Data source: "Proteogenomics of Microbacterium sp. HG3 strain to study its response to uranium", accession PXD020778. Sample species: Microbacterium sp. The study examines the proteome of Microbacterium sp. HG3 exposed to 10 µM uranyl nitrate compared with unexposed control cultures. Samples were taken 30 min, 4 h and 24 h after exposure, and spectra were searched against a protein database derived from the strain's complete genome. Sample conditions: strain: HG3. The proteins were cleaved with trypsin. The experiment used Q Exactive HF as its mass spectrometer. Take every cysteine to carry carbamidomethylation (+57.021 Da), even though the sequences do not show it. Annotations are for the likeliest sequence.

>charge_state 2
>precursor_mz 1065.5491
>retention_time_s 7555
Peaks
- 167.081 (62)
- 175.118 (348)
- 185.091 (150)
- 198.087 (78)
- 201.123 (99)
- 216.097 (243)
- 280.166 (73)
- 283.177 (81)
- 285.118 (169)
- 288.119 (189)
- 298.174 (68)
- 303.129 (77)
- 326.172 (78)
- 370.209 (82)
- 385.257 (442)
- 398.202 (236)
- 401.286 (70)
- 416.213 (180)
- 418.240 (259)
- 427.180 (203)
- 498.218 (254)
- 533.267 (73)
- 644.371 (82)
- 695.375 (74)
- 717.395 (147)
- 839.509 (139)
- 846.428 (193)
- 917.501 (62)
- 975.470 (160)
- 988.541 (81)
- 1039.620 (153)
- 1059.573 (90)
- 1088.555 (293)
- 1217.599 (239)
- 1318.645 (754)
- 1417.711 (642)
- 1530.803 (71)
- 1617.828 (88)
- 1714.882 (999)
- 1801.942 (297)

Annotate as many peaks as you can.
y1 = 175.118; y4 = 418.240; y5 = 533.267; y8 = 846.428; y9 = 975.470; y10 = 1088.555; y11 = 1217.599; y12 = 1318.645; y13 = 1417.711; y14 = 1530.803; y15 = 1617.828; y16 = 1714.882; b3 = 216.097; b5 = 416.213; b3-H2O = 198.087; b5-H2O = 398.202; b8-H2O = 695.375; int SP-H2O = 167.081; int SP = 185.091; int LS = 201.123; int LSP-H2O = 280.166; int DTA = 288.119; int LSP = 298.174

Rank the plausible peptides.
GGTLSPSIVTELEEALDTAAR (prob. 0.95); GGTSLPSIVTELEEALDTAAR (prob. 0.05)
These differ by one swap of neighbours.

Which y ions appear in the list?
y1, y4, y5, y8, y9, y10, y11, y12, y13, y14, y15 and y16.

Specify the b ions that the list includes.
b3 and b5.

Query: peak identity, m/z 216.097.
The ion at m/z 216.097 is b3, corresponding to the first 3 residues (GGT), charge 1+.

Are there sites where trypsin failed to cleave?
No, none.